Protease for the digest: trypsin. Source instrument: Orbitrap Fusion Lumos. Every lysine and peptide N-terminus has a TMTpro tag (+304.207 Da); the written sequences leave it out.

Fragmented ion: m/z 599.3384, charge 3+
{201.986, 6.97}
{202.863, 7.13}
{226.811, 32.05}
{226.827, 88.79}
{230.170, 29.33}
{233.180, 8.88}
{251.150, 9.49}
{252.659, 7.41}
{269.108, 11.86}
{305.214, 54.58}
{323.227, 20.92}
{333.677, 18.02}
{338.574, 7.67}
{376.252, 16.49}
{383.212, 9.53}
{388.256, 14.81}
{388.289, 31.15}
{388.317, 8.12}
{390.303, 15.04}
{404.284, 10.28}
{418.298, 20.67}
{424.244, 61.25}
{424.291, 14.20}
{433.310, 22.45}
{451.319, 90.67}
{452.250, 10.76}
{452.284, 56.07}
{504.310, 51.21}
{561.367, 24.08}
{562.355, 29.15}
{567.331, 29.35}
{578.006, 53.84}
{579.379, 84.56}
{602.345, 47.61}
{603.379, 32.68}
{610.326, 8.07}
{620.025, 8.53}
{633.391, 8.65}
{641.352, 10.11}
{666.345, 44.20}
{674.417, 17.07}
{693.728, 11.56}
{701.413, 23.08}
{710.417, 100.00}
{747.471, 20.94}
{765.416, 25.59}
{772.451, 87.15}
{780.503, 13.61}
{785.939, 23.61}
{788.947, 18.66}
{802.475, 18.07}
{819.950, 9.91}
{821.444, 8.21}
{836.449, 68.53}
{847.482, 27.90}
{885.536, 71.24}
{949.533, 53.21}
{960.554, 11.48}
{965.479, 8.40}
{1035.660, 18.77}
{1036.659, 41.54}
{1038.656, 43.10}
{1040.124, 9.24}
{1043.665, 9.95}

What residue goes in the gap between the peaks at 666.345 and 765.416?
For a gap of 99.071, the match is valine (V), with residue mass 99.068.

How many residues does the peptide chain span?
10 residues in total.

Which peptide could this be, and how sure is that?
1. M(+15.99)VDVALHMQK (prob. 99%)

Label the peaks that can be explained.
305.214  intact tag
424.244  y4²⁺
433.310  y1-H2O
451.319  y1
452.250  b1
561.367  y2-H2O
562.355  y2-NH3
578.006  precursor-CH4SO³⁺
579.379  y2
602.345  b3-CH4SO
666.345  b3
701.413  b4-CH4SO
710.417  y3
765.416  b4
772.451  b5-CH4SO
836.449  b5
847.482  y4
885.536  b6-CH4SO
949.533  b6
960.554  y5

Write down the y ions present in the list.
y1, y2, y3, y4 and y5.